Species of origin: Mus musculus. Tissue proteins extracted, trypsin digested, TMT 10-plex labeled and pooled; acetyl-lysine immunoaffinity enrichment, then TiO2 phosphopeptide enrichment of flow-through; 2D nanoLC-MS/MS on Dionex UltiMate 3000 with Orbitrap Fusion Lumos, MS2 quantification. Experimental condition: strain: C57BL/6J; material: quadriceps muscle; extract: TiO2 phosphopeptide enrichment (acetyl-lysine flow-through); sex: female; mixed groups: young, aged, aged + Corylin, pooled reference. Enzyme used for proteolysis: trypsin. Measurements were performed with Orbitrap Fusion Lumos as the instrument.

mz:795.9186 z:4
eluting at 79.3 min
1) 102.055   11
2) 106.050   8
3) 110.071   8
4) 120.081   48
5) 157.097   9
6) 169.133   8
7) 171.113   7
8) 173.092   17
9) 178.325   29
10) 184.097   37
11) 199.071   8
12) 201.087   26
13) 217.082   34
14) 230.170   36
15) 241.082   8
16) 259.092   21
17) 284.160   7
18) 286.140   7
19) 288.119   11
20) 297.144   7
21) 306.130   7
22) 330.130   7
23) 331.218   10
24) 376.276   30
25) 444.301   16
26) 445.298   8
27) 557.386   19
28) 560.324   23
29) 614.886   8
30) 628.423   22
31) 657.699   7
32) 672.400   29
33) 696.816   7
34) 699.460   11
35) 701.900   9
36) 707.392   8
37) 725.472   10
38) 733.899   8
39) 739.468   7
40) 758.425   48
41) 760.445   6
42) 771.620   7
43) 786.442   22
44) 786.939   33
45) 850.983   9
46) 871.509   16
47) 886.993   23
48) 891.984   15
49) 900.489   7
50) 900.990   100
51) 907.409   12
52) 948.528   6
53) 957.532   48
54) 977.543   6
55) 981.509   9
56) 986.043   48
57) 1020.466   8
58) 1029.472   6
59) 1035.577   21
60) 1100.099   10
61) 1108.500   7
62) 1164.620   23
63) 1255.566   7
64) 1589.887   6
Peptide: [+229.1629]-TLLAAGDK[+229.1629]DGDGK[+100.0160]IGVEEFSTLVAES
P(correct): 85%
Other possibilities: none
Mods: a TMT 6/10/11-plex tag on the N-terminus, a TMT 6/10/11-plex tag on K8 and succinylation on K13; Chemical formula: C133[13C]8H228N30[15N]2O50; Calculated monoisotopic mass: 3179.6491 Da; Cleavages seen: 18 of 25; Taxon: Mus musculus; Precursor neutral mass: 3179.645 Da; Order not shown by the fragments: G6-D7, G10-D11, F19-V23, A24-E25
Peaks accounted for:
1) 102.055   11 (Imm-E)
2) 106.050   8 (y1)
3) 110.071   8 (?)
4) 120.081   48 (Imm-F)
5) 157.097   9 (int. GV)
6) 169.133   8 (?)
7) 171.113   7 (int. IG)
8) 173.092   17 (int. AE-CO)
9) 178.325   29 (?)
10) 184.097   37 (?)
11) 199.071   8 (?)
12) 201.087   26 (int. AE)
13) 217.082   34 (y2-H2O)
14) 230.170   36 (tag ion)
15) 241.082   8 (int. EE-H2O)
16) 259.092   21 (int. EE)
17) 284.160   7 (?)
18) 286.140   7 (int. GK[+100.0160])
19) 288.119   11 (y3-H2O)
20) 297.144   7 (?)
21) 306.130   7 (y3)
22) 330.130   7 (?)
23) 331.218   10 (b1)
24) 376.276   30 (?)
25) 444.301   16 (b2)
26) 445.298   8 (?)
27) 557.386   19 (b3)
28) 560.324   23 (?)
29) 614.886   8 (b8++)
30) 628.423   22 (b4)
31) 657.699   7 (b15+++)
32) 672.400   29 (b9++)
33) 696.816   7 (?)
34) 699.460   11 (b5)
35) 701.900   9 (?)
36) 707.392   8 (?)
37) 725.472   10 (?)
38) 733.899   8 (?)
39) 739.468   7 (?)
40) 758.425   48 (b11++)
41) 760.445   6 (?)
42) 771.620   7 (?)
43) 786.442   22 (?)
44) 786.939   33 (b12++)
45) 850.983   9 (?)
46) 871.509   16 (b7)
47) 886.993   23 (?)
48) 891.984   15 (b13-H2O++)
49) 900.489   7 (?)
50) 900.990   100 (b13++)
51) 907.409   12 (?)
52) 948.528   6 (b14-H2O++)
53) 957.532   48 (b14++)
54) 977.543   6 (?)
55) 981.509   9 (?)
56) 986.043   48 (b15++)
57) 1020.466   8 (?)
58) 1029.472   6 (?)
59) 1035.577   21 (b16++)
60) 1100.099   10 (b17++)
61) 1108.500   7 (?)
62) 1164.620   23 (b18++)
63) 1255.566   7 (?)
64) 1589.887   6 (?)